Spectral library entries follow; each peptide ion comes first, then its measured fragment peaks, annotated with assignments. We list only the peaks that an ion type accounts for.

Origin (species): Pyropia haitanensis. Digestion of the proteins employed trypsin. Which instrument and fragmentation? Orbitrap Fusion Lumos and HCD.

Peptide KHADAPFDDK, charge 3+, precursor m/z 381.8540
110.071	24	immonium H
120.080	51	immonium F
129.102	47	y1-H2O+
130.086	26	y1-NH3+
147.112	38	y1+
218.102	11	b4-NH3++
226.616	20	b4++
244.129	13	y2-H2O+
249.136	32	b2-NH3+
262.140	100	y2+
266.164	14	b2+
311.150	24	y5++
320.172	10	b3-NH3+
324.130	28	int. HAD
337.198	24	b3+
360.144	22	y3-NH3+
377.167	51	y3+
395.171	17	y7-H2O++
435.196	12	b4-NH3+
452.224	25	b4+
475.184	16	int. PFDD
506.239	25	b5-NH3+
523.264	36	b5+
524.242	83	y4+
621.292	29	y5+
Conf.: very strong

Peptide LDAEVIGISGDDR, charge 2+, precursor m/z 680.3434
175.120	13	y1+
201.086	12	int. AE
201.125	4	a2+
229.119	24	b2+
290.146	22	y2+
300.155	26	b3+
316.116	14	int. DAE
415.183	14	int. DAEV
429.199	18	b4+
462.194	6	y4+
528.271	13	b5+
549.228	24	y5+
662.309	14	y6+
702.310	6	y7-NH3+
719.343	100	y7+
832.423	82	y8+
931.489	30	y9+
1060.512	10	y10+
1131.545	8	y11+
Conf.: very strong